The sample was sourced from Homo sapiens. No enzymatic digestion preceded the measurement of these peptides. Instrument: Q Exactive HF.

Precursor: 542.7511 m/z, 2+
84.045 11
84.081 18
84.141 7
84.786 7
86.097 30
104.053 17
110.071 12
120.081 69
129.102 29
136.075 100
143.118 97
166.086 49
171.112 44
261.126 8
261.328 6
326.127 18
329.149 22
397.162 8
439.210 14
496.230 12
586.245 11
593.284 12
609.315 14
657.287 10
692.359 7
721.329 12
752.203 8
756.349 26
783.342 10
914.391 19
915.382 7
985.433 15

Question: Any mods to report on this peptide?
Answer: Yes. What should be reported: oxidation on M7.

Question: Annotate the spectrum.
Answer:
m/z 86.097: Imm-L/I
m/z 104.053: Imm-M
m/z 110.071: Imm-H
m/z 120.081: Imm-F
m/z 136.075: Imm-Y
m/z 143.118: a2
m/z 166.086: y1
m/z 171.112: b2
m/z 261.126: internal IM(ox)
m/z 326.127: internal MGH
m/z 329.149: y2
m/z 397.162: internal AMGH
m/z 439.210: internal MGHI
m/z 496.230: b5
m/z 609.315: b6
m/z 756.349: b7
m/z 783.342: y6
m/z 914.391: y7
m/z 985.433: y8

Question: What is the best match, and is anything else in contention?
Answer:
- VAMGHIM(ox)YF: 99%

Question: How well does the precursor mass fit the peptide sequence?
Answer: The error is -0.5 ppm relative to the theoretical m/z of 542.7514.

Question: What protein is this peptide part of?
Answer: Ferroportin (SLC40A1, Q9NP59), residues 531 to 539.